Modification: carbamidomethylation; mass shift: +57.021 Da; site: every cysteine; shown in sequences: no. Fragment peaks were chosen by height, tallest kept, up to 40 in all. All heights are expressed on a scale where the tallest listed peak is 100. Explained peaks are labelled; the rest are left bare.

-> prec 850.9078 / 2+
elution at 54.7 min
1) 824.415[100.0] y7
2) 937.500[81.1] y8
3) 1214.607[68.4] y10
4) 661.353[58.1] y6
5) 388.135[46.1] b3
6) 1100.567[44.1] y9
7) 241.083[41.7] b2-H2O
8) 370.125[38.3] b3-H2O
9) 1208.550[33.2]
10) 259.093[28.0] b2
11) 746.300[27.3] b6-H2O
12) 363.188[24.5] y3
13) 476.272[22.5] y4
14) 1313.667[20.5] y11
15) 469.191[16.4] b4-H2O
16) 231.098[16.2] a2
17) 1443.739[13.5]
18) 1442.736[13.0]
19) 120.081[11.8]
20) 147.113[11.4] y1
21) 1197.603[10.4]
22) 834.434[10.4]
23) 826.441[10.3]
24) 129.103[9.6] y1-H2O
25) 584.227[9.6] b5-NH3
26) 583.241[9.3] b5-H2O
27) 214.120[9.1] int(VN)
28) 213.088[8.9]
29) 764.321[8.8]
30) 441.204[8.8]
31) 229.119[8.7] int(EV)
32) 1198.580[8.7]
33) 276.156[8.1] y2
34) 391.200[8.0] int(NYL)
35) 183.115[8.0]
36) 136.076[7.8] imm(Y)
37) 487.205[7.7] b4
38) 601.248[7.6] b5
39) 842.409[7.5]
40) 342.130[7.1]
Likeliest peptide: EEEVNYLYGQLSEK [99%]
Mods: none
Precursor error: +4.1 ppm
Explained intensity: 82%
Bonds covered: 11 of 13
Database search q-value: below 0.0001
Protein's organism: Mus musculus

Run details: Species: Mus musculus. Conditions of this sample: material: primary myoblasts; genotype: floxed control (Tnf flox); time: 2 days differentiation; extract: cytoplasmic protein fraction. enzyme=trypsin. Tandem mass spectra were obtained on Orbitrap Exploris 480 by means of HCD fragmentation.